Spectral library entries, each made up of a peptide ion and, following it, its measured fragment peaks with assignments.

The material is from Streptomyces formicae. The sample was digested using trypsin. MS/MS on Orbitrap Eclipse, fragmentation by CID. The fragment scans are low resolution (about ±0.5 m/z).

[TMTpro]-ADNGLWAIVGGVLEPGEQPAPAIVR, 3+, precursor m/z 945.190
412.22 6.9;
451.30 10.2;
516.75 11.5 (b(7)^2+);
517.25 8.0;
522.42 6.6;
555.36 22.3 (y(5));
556.35 7.3 (y(5) M+1);
567.81 18.1 (y(11)^2+);
568.33 14.6;
573.33 17.3 (b(8)^2+);
573.79 9.3;
603.30 10.9;
622.82 14.9;
623.47 20.3;
651.40 9.8 (b(10)^2+);
651.90 6.7;
667.41 8.2;
679.91 28.9 (y(13)-18^2+ or b(11)^2+);
680.57 22.7;
723.52 31.1 (y(7));
724.35 9.4 (y(7) M+1);
729.40 53.1 (b(12)^2+);
730.07 90.8;
775.49 9.1 (b(5));
785.96 26.0 (b(13)^2+);
786.56 52.2;
846.55 7.4;
850.40 16.5;
850.93 27.8 (b(14)^2+);
851.54 21.5 (y(8));
852.55 12.1 (y(8) M+1);
884.92 7.4;
910.55 10.3;
917.65 10.0;
918.99 8.3;
919.33 8.3;
919.65 8.2;
924.30 32.1;
927.42 40.2 (b(16)^2+);
928.49 14.9;
961.51 6.9 (b(6));
1086.60 11.8 (y(21)^2+);
1110.59 8.8;
1134.64 96.1 (y(11));
1135.64 100.0;
1136.64 21.2;
1145.61 16.4 (b(8));
1146.59 10.8 (b(8) M+1);
1244.70 17.5 (b(9));
1245.74 16.2 (b(9) M+1);
1263.67 25.0 (y(12));
1264.64 24.1 (y(12) M+1);
1265.67 7.9;
1302.76 9.6;
1359.16 7.6;
1359.70 8.1 (y(13)-17);
1376.79 11.1 (y(13));
1377.76 14.0;
1457.83 7.0 (b(12));
1458.80 7.3 (y(14)-17);
1571.90 9.2 (y(16)-18);
1699.95 21.2 (b(14));
1700.92 32.4;
1701.92 11.1
Reliability: 99%

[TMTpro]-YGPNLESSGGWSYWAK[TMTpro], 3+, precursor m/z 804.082
321.16 11.5;
357.24 15.6;
358.31 10.4;
402.22 24.0;
403.30 15.8;
412.18 11.1;
444.23 9.6;
447.29 15.8;
451.28 80.0 (y(1));
468.21 19.3 (b(1));
489.29 9.8;
522.39 89.8 (y(2));
523.18 16.2;
523.54 16.6;
546.31 10.3;
608.30 13.5;
633.79 12.0;
634.24 25.6 (b(10)^2+);
642.47 13.6;
643.31 13.5;
673.29 9.6 (y(9)^2+);
675.33 19.7;
683.36 13.0;
687.27 13.8;
707.38 11.5;
708.47 83.6 (y(3));
709.44 46.1 (y(3) M+1);
712.75 9.5;
726.75 19.9 (b(11)^2+);
727.52 57.7;
743.94 36.2;
749.43 11.1;
759.89 12.3;
762.32 10.1;
768.29 22.1;
769.51 28.8;
770.21 14.9 (b(12)^2+);
770.76 19.1;
776.43 21.3;
783.25 12.6;
786.42 100.0;
787.48 53.7;
792.40 12.6;
842.86 25.0 (b(13)-18^2+);
843.34 43.6;
843.84 18.6;
852.38 10.7 (b(13)^2+);
871.42 23.6 (y(4));
872.38 14.1 (y(4) M+1);
944.93 15.3;
945.42 74.5 (b(14)^2+);
945.91 37.7;
958.47 34.0 (y(5));
959.50 20.5 (y(5) M+1);
972.52 12.2;
978.44 17.7 (b(6));
979.50 17.3;
980.42 23.9;
980.93 81.1 (b(15)^2+);
981.41 38.1;
981.94 13.5;
1266.51 11.4 (b(10));
1267.63 11.8;
1453.63 11.4
Reliability: 99%

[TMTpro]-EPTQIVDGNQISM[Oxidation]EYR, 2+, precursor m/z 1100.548
434.25 8.2 (b(1));
637.37 1.5;
701.28 1.0 (y(5));
760.38 2.5 (b(4));
873.48 4.4 (b(5));
972.56 3.7 (b(6));
1025.49 1.4;
1049.50 11.1;
1050.42 1.5;
1059.51 4.8 (a(7));
1060.02 5.0;
1068.62 100.0;
1082.69 1.2;
1087.57 15.6 (b(7));
1088.52 2.2 (b(7) M+1);
1113.46 11.8 (y(9));
1114.38 1.4 (y(9) M+1);
1228.53 4.0 (y(10));
1263.54 1.5;
1327.61 4.3 (y(11));
1376.69 1.0;
1386.63 1.6 (b(10));
1440.65 2.2 (y(12));
1499.73 3.3 (b(11));
1568.74 1.0;
1702.82 6.4;
1703.81 1.8;
1748.83 1.3 (y(15)-18);
1766.81 14.1 (y(15));
1767.72 2.7 (y(15) M+1);
1862.81 1.2 (b(14));
1979.97 1.3;
1980.89 2.2
Reliability: 99%

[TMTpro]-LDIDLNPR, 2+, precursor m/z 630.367
255.14 1.5;
272.16 2.0 (y(2));
300.17 4.9;
413.23 3.7;
415.17 9.5;
418.27 2.7 (b(1));
424.31 14.5;
451.34 2.2;
458.71 1.8;
466.73 2.7;
471.76 33.6;
472.22 6.9;
477.28 7.2;
480.71 62.6;
481.31 10.7 (y(4)-18);
499.28 38.9 (y(4));
500.31 3.1 (y(4) M+1);
514.27 4.7;
515.27 1.5;
522.40 1.6;
523.25 3.5;
528.27 1.6;
529.25 1.4;
533.38 14.2 (b(2));
536.87 3.3;
537.34 100.0;
537.92 15.2;
572.85 64.7;
573.38 10.7;
578.23 1.8;
603.45 1.5;
604.06 4.4;
607.29 1.6;
608.30 6.0;
608.81 1.6;
609.30 1.7;
621.25 8.6 (parent-18^2+);
621.78 3.6;
655.31 1.4;
681.37 2.1;
727.35 13.3 (y(6));
728.40 1.6 (y(6) M+1);
746.37 5.8;
761.42 35.9 (b(4));
762.37 5.3 (b(4) M+1);
783.39 4.6;
784.29 2.1;
799.28 1.5;
842.49 3.6 (y(7));
847.16 1.5;
847.46 11.2;
848.37 2.5;
960.52 15.5 (a(6));
961.46 2.4;
988.53 7.0 (b(6));
1030.52 1.7;
1098.54 2.2;
1099.57 9.3;
1100.59 4.0;
1101.53 3.0;
1102.61 5.1;
1103.54 4.9;
1104.59 6.4;
1105.56 4.9
Reliability: 98%

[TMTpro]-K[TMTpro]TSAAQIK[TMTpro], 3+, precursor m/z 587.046
230.11 2.1;
274.19 23.0;
275.16 5.8;
369.24 4.6 (b(1)^2+);
419.76 3.6 (b(2)^2+);
440.38 2.3;
451.31 19.7 (y(1));
451.75 1.8;
452.31 2.7;
463.28 4.7 (b(3)^2+);
463.83 2.5;
484.93 3.5;
498.82 14.7 (b(4)^2+);
499.39 7.2;
534.29 14.7 (b(5)^2+);
534.81 5.0;
542.70 2.0;
551.98 100.0;
564.35 12.9 (y(2));
565.32 4.1 (y(2) M+1);
566.42 1.7;
569.24 2.4;
578.15 2.2;
581.01 1.9;
581.38 7.8;
598.37 19.0 (b(6)^2+);
598.86 7.0;
640.87 2.7;
654.35 2.0;
654.80 16.1 (b(7)^2+);
655.32 14.7;
692.44 5.4 (y(3));
763.55 10.4 (y(4));
764.34 3.6;
764.84 3.2;
765.48 14.7;
766.06 4.8;
791.66 2.3;
792.96 3.4;
793.52 2.8;
793.93 1.9;
799.48 17.4;
799.99 38.7;
800.55 33.9;
801.02 20.2;
801.49 45.0;
801.95 52.6;
802.49 59.1;
803.02 66.7;
803.62 23.3;
814.91 2.4;
815.49 3.5;
816.48 3.4;
817.49 3.0;
834.46 2.0 (y(5));
898.50 9.9;
899.49 37.2;
900.45 8.2;
921.61 2.3 (y(6));
922.47 1.6 (y(6) M+1);
1015.61 1.6;
1016.54 5.9;
1017.48 4.7;
1022.69 4.8 (y(7))
Reliability: 99%